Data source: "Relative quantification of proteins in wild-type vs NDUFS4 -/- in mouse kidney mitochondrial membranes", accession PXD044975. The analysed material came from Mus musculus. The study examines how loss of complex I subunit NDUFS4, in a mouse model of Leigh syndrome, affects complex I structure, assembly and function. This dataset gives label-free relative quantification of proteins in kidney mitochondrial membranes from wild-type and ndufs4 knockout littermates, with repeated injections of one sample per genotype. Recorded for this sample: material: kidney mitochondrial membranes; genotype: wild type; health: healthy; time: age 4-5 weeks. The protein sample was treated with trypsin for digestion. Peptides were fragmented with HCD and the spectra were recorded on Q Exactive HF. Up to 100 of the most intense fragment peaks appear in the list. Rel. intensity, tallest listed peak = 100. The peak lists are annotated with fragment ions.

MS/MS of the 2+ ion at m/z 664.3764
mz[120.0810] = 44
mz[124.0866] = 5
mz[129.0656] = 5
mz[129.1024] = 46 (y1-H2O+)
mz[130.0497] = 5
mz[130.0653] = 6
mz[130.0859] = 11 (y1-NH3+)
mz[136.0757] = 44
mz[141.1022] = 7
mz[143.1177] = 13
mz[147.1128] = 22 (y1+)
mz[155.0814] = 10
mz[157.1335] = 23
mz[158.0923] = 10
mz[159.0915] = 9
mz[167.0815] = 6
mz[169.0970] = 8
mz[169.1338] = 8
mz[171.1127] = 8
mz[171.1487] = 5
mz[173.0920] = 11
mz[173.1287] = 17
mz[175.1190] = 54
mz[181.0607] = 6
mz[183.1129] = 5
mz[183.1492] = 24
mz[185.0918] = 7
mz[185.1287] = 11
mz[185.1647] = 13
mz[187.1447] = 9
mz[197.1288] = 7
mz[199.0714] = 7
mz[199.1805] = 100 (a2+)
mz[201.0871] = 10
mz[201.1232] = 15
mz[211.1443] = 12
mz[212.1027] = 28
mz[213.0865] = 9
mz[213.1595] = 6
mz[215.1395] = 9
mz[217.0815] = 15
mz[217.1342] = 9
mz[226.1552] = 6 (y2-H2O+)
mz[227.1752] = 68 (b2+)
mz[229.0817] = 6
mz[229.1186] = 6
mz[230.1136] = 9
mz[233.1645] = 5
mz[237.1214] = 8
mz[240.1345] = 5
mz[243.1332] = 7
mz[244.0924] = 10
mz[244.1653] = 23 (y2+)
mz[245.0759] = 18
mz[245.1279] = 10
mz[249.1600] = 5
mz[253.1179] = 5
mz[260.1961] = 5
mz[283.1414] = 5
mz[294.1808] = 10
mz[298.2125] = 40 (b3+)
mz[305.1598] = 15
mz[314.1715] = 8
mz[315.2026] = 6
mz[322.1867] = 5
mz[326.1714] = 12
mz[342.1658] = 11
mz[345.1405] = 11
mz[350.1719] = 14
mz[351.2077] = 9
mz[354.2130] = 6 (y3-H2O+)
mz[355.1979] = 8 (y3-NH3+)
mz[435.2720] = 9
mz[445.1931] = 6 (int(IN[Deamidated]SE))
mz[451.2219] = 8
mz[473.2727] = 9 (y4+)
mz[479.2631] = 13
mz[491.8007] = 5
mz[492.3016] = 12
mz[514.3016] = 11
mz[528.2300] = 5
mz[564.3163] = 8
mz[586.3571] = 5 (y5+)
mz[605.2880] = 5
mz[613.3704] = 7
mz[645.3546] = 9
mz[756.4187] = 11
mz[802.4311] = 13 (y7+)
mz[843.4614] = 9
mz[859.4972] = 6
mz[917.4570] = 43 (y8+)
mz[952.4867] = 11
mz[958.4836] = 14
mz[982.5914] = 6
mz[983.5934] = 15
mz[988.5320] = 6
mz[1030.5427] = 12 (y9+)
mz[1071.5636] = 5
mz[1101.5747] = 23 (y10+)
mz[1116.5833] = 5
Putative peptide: IIAIN[Deamidated]SELTQPK
Assignment confidence: confident, 99%
Modified residues: deamidation on N5
Monoisotopic mass: 1326.7395 Da
Mass error: -0.9 ppm
Taxon: Mus musculus
Order taken from the database: S6-E7, T9-Q10